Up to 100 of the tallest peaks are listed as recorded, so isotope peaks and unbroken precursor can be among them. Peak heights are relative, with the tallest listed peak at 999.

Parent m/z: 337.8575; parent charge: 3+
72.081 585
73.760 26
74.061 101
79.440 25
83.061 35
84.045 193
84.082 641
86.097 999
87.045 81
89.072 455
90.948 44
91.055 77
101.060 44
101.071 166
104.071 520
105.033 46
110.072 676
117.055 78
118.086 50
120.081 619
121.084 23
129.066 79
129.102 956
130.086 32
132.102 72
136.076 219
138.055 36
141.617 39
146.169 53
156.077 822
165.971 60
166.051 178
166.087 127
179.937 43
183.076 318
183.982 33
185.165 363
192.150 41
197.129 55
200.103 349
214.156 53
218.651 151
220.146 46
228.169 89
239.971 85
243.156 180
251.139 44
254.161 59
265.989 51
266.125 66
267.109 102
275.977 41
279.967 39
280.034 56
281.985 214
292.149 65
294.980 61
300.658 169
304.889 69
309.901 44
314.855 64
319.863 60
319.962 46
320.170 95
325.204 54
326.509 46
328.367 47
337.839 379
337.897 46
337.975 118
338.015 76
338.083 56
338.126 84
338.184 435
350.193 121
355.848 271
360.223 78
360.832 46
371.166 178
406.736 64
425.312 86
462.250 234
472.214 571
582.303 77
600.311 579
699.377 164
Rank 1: AQIVKTSQH (prob. 99%)
Mods: none
Calculated mass: 1010.5509 Da
Precursor error: -0.2 ppm
Explained intensity: 48%
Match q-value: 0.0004
Protein's organism: Homo sapiens
Precursor neutral mass: 1010.551 Da
Fragment ions: immonium V at 72.081, immonium T at 74.061, immonium Q-NH3 at 84.045, immonium K-NH3 at 84.082, immonium L/I at 86.097, immonium Q at 101.071, immonium H at 110.072, y(1) at 156.077, b(2)-NH3 at 183.076, b(2) at 200.103, int(VK) at 228.169, y(2)-H2O at 266.125, y(2)-NH3 at 267.109, y(5)-NH3++ at 292.149, y(5)++ at 300.658, y(6)++ at 350.193, y(3) at 371.166, y(7)++ at 406.736, y(8)-NH3++ at 462.250, y(4) at 472.214, y(5)-H2O at 582.303, y(5) at 600.311, y(6) at 699.377

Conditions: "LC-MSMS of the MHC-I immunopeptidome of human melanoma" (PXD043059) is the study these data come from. The specimen is from Homo sapiens. Sample details: extract: MHC class I immunoprecipitated peptides. No protease digestion was performed before the peptides were measured. These spectra were measured on orbitrap.